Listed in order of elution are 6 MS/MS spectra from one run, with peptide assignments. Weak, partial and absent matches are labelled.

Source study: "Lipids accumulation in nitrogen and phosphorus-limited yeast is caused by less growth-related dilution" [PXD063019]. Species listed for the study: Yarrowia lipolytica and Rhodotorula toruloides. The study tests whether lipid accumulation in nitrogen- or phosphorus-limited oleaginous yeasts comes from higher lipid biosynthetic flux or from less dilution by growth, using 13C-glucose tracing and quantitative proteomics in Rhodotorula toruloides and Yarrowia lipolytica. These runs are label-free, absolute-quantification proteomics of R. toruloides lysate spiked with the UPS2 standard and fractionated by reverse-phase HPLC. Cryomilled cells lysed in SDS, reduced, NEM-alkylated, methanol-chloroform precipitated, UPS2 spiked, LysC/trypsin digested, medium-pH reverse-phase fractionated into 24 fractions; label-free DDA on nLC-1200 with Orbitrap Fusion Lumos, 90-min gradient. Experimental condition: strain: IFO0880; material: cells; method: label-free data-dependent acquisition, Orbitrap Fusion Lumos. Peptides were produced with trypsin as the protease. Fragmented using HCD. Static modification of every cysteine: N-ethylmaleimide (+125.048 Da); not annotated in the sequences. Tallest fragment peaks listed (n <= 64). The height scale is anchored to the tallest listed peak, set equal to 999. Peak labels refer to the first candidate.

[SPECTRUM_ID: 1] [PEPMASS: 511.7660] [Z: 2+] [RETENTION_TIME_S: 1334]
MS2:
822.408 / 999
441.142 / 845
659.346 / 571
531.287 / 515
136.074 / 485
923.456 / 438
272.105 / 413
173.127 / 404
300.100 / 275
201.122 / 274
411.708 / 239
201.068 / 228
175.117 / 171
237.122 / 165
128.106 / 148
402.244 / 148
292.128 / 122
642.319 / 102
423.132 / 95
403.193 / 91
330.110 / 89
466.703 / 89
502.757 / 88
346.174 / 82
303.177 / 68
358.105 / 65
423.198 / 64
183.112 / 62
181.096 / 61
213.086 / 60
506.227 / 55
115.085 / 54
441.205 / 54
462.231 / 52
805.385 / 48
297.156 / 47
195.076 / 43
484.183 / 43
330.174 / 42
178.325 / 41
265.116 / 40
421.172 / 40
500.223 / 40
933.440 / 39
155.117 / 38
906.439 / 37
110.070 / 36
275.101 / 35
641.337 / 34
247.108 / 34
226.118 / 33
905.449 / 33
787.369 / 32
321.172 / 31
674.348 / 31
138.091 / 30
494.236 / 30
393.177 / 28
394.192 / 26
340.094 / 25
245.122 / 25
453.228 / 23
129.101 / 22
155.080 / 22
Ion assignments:
mz,ion
175.12,y1
303.18,y2
402.24,y3
531.29,y4
659.35,y5
330.17,y5^2+
822.41,y6
411.71,y6^2+
923.46,y7
462.23,y7^2+
201.12,b2
642.32,y5-NH3
805.39,y6-NH3
403.19,y6-NH3^2+
905.45,y7-H2O
453.23,y7-H2O^2+
183.11,b2-H2O
346.17,b3-H2O
173.13,a2
502.76,prec-H2O^2+
237.12,internal TY-CO
247.11,internal TY-H2O
265.12,internal TY
292.13,internal YQ
393.18,internal TYQ
421.17,internal YQQ[+0.9840]
136.07,Y immonium
Peptide call: VTYQQ[+0.9840]VQR 99%

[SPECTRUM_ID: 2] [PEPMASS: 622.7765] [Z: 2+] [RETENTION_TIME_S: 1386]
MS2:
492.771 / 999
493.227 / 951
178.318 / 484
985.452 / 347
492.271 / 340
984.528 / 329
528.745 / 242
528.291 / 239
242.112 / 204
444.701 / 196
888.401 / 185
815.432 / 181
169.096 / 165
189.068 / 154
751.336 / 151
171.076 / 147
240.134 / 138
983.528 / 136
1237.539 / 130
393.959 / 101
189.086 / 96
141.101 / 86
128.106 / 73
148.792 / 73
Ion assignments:
mz,ion
751.34,y6
888.40,y7
444.70,y7^2+
985.45,y8
493.23,y8^2+
528.75,y9^2+
189.07,b2
Peptide call: GMAPHENEGFR 90%

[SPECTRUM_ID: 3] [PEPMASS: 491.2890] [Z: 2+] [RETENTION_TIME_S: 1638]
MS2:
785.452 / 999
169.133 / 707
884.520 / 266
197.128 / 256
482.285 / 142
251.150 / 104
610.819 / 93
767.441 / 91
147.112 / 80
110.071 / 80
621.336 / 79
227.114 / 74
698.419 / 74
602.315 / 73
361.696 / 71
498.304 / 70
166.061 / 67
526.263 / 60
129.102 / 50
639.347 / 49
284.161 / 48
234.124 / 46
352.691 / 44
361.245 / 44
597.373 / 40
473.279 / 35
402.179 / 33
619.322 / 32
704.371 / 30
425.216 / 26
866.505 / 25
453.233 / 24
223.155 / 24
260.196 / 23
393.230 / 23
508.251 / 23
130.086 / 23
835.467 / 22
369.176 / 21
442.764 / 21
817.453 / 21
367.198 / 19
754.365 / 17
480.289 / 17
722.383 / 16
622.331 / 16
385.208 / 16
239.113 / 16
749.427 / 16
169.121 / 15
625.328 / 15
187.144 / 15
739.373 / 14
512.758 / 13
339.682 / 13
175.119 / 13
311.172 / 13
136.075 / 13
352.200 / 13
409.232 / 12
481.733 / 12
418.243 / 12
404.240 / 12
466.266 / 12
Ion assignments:
mz,ion
147.11,y1
260.20,y2
361.25,y3
498.30,y4
597.37,y5
698.42,y6
785.45,y7
393.23,y7^2+
884.52,y8
442.76,y8^2+
197.13,b2
284.16,b3
385.21,b4
621.34,b6
311.17,b6^2+
722.38,b7
361.70,b7^2+
835.47,b8
129.10,y1-H2O
130.09,y1-NH3
480.29,y4-H2O
767.44,y7-H2O
866.51,y8-H2O
367.20,b4-H2O
466.27,b5-H2O
704.37,b7-H2O
352.69,b7-H2O^2+
817.45,b8-H2O
409.23,b8-H2O^2+
169.13,a2
482.29,prec-H2O^2+
239.11,internal HT
352.20,internal HTI
425.22,internal STVH
110.07,H immonium
Peptide call: PVSTVHTIK 99%

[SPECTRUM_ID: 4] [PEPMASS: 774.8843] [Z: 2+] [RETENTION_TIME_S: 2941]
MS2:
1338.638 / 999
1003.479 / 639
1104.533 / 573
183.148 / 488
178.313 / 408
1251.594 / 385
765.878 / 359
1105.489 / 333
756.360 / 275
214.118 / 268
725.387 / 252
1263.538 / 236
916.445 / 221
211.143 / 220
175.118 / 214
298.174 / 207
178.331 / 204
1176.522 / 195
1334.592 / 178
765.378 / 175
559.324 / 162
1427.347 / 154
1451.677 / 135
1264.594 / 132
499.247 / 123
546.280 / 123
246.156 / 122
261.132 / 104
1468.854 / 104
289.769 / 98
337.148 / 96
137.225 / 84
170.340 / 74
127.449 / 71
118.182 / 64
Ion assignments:
mz,ion
175.12,y1
246.16,y2
559.32,y5
916.45,y8
1003.48,y9
1104.53,y10
1251.59,y11
1338.64,y12
211.14,b2
298.17,b3
183.15,a2
765.88,prec-H2O^2+
Peptide call: PLSFTSNQDEAIAR 99%

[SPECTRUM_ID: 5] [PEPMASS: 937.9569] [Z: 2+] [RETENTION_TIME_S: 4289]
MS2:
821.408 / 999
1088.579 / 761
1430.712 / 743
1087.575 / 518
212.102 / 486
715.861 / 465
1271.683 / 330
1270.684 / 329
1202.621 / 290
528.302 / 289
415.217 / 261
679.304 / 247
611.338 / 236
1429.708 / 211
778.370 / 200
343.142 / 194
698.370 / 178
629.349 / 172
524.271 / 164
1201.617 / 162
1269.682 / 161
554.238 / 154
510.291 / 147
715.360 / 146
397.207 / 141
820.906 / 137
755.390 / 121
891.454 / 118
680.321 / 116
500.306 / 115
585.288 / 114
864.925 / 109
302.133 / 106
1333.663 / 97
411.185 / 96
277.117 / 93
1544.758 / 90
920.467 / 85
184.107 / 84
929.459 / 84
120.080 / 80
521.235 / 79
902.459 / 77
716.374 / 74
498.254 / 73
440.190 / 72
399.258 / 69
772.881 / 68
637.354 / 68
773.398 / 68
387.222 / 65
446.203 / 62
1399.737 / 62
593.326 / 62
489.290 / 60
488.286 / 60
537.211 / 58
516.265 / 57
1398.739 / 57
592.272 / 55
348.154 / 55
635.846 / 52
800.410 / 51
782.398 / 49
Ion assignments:
mz,ion
521.24,y4
592.27,y5
679.30,y6
778.37,y7
891.45,y8
1087.58,y10
1201.62,y11
1429.71,y13
715.36,y13^2+
820.91,y15^2+
446.20,b4
120.08,F immonium
Peptide call: FSPNPMNPVIVSAGW[+15.9949]DK 70% or another sequence or form 30%

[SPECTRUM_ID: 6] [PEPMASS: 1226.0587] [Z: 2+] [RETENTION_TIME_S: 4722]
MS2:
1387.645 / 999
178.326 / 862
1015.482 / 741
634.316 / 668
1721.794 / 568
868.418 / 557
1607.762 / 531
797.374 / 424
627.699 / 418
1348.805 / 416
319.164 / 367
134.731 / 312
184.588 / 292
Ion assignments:
mz,ion
634.32,y7
797.37,y8
868.42,y9
1015.48,y10
1387.65,y14
1607.76,y16
1721.79,y17
Peptide call: GIVDDVMNGYN[+0.9840]GTVFAYGQTGSGK 80% or another sequence or form 20%